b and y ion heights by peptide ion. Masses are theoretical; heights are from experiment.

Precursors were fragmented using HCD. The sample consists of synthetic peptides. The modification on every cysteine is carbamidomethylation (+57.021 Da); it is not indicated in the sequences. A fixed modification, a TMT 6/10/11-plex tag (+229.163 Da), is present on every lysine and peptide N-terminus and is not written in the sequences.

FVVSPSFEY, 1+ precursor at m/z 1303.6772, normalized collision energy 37
476.307: 1.00 <b2>
377.239: 0.91 <b1>
575.375: 0.54 <b3>
662.407: 0.30 <b4>
846.492: 0.05 <b6>
642.277: 0.03 <y5>
993.561: 0.01 <b7>
1122.603: 0.01 <b8>

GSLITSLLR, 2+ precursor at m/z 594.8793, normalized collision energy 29
175.119: 1.00 <y1>
901.556: 0.75 <b7>
1014.640: 0.59 <b8>
788.472: 0.46 <b6>
600.392: 0.29 <b4>
902.567: 0.24 <y8>
487.308: 0.19 <b3>
589.367: 0.17 <y5>
701.440: 0.17 <b5>
702.451: 0.15 <y6>
374.224: 0.11 <b2>
287.192: 0.10 <b1>
488.319: 0.10 <y4>
288.203: 0.04 <y2>

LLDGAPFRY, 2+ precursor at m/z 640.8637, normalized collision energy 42
710.362: 1.00 <y6>
699.424: 0.68 <b5>
571.365: 0.52 <b3>
628.387: 0.48 <b4>
343.254: 0.29 <b1>
938.473: 0.15 <y8>
456.338: 0.12 <b2>
582.303: 0.11 <y4>
825.389: 0.10 <y7>
338.182: 0.04 <y2>
550.327: 0.03 <b8++>
796.477: 0.03 <b6>
182.081: 0.02 <y1>
653.341: 0.02 <y5>
485.251: 0.01 <y3>

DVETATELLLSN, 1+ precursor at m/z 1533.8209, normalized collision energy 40
975.483: 1.00 <b7>
345.197: 0.96 <b1>
573.308: 0.94 <b3>
674.356: 0.65 <b4>
745.393: 0.61 <b5>
444.266: 0.49 <b2>
846.441: 0.49 <b6>
1088.567: 0.41 <b8>
1201.651: 0.06 <b9>
220.093: 0.03 <y2>
133.061: 0.02 <y1>

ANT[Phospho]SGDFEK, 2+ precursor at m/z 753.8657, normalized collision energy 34
652.387: 1.00 <y3>
911.467: 0.97 <y6>
376.276: 0.64 <y1>
301.207: 0.54 <b1>
415.250: 0.47 <b2>
824.435: 0.30 <y5>
855.345: 0.21 <b6>
505.318: 0.16 <y2>
767.414: 0.12 <y4>
596.264: 0.05 <b3>
1131.456: 0.05 <b8>
1206.524: 0.04 <y8>

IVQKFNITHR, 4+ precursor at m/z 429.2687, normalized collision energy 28
464.323: 1.00 <b4++>
413.226: 0.43 <y3>
594.879: 0.37 <b6++>
537.857: 0.23 <b5++>
442.323: 0.17 <b2>
312.178: 0.14 <y2>
526.310: 0.14 <y4>
640.353: 0.11 <y5>
343.254: 0.09 <b1>
175.119: 0.08 <y1>
207.116: 0.04 <y3++>
572.843: 0.04 <y7++>
263.658: 0.03 <y4++>
651.421: 0.03 <b7++>
320.680: 0.02 <y5++>
394.214: 0.02 <y6++>
787.421: 0.02 <y6>
156.593: 0.01 <y2++>
570.381: 0.01 <b3>

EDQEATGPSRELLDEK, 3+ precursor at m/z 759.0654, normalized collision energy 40
474.240: 1.00 <b2>
505.318: 0.95 <y2>
731.341: 0.64 <b4>
885.939: 0.60 <b14++>
802.378: 0.44 <b5>
620.345: 0.42 <y3>
376.276: 0.39 <y1>
960.447: 0.37 <b7>
733.429: 0.34 <y4>
359.213: 0.31 <b1>
602.298: 0.31 <b3>
903.426: 0.31 <b6>
846.513: 0.23 <y5>
901.478: 0.22 <y14++>
772.928: 0.21 <y12++>
975.556: 0.16 <y6>
650.820: 0.12 <b10++>
958.992: 0.12 <y15++>
715.341: 0.11 <b11++>
837.449: 0.11 <y13++>
950.460: 0.11 <b15++>
686.885: 0.10 <y10++>
828.426: 0.08 <b13++>
658.375: 0.06 <y9++>
737.409: 0.06 <y11++>
771.883: 0.06 <b12++>
1144.532: 0.05 <b9>
1542.760: 0.04 <b12>
566.332: 0.03 <y7++>
1218.689: 0.03 <y8>
1372.763: 0.03 <y10>
1473.811: 0.02 <y11>
609.848: 0.01 <y8++>
1057.500: 0.01 <b8>
1770.871: 0.01 <b14>

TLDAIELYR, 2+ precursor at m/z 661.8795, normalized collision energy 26
559.329: 1.00 <b3>
764.430: 1.00 <y6>
872.493: 1.00 <b6>
175.119: 0.50 <y1>

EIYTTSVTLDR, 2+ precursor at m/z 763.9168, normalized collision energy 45
175.119: 1.00 <y1>
359.213: 0.95 <b1>
472.297: 0.50 <b2>
635.360: 0.33 <b3>
736.408: 0.15 <b4>
924.488: 0.14 <b6>
837.456: 0.11 <b5>
290.146: 0.07 <y2>
504.278: 0.07 <y4>
690.378: 0.07 <y6>
1055.537: 0.07 <y9>
403.230: 0.06 <y3>
603.346: 0.05 <y5>
892.473: 0.05 <y8>
791.426: 0.04 <y7>
1168.621: 0.04 <y10>

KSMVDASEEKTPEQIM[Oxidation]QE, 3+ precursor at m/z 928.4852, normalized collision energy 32
510.302: 1.00 <b5++>
947.532: 0.72 <b11++>
1124.609: 0.62 <b14++>
897.008: 0.59 <b10++>
423.154: 0.55 <y3>
1060.579: 0.32 <b13++>
1019.596: 0.29 <b5>
1181.151: 0.27 <b15++>
276.119: 0.22 <y2>
545.820: 0.18 <b6++>
587.428: 0.18 <b1>
718.379: 0.17 <b9++>
403.254: 0.15 <b3++>
589.336: 0.15 <b7++>
653.857: 0.15 <b8++>
890.392: 0.15 <y7>
452.788: 0.11 <b4++>
805.501: 0.08 <b3>
904.569: 0.08 <b4>
1090.633: 0.07 <b6>
337.734: 0.06 <b2++>
1306.708: 0.06 <b8>
674.460: 0.05 <b2>
148.060: 0.04 <y1>
536.238: 0.04 <y4>
1177.665: 0.04 <b7>
1254.668: 0.04 <b16++>
294.218: 0.03 <b1++>

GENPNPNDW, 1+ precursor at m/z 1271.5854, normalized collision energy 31
741.373: 1.00 <b5>
530.277: 0.77 <b3>
1067.495: 0.55 <b8>
416.234: 0.28 <b2>
531.220: 0.20 <y4>
627.330: 0.16 <b4>
742.315: 0.12 <y6>
952.469: 0.11 <b7>
287.192: 0.06 <b1>
838.426: 0.06 <b6>

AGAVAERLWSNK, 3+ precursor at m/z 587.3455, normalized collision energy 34
577.351: 1.00 <y3>
442.761: 0.66 <b7++>
516.811: 0.63 <y6++>
701.904: 0.52 <y10++>
528.334: 0.45 <b4>
730.415: 0.45 <y11++>
599.371: 0.36 <b5>
376.276: 0.35 <y1>
763.430: 0.35 <y4>
490.319: 0.30 <y2>
301.207: 0.28 <b1>
429.266: 0.27 <b3>
728.414: 0.23 <b6>
876.514: 0.22 <y5>
692.880: 0.15 <b11++>
499.303: 0.11 <b8++>
616.851: 0.10 <y8++>
666.385: 0.10 <y9++>
358.229: 0.09 <b2>
382.219: 0.09 <y4++>
592.343: 0.08 <b9++>
635.859: 0.05 <b10++>
289.179: 0.01 <y3++>

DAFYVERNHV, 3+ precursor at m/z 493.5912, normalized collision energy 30
563.303: 1.00 <b3>
612.814: 0.84 <b8++>
416.234: 0.53 <b2>
681.344: 0.51 <b9++>
654.332: 0.43 <y5>
726.366: 0.39 <b4>
753.400: 0.26 <y6>
555.793: 0.22 <b7++>
345.197: 0.16 <b1>
118.086: 0.15 <y1>
525.289: 0.11 <y4>
255.145: 0.09 <y2>
377.204: 0.09 <y6++>
263.148: 0.06 <y4++>
916.464: 0.06 <y7>
327.670: 0.05 <y5++>
369.188: 0.05 <y3>
458.735: 0.05 <y7++>
825.434: 0.05 <b5>
567.788: 0.02 <y9++>
954.477: 0.02 <b6>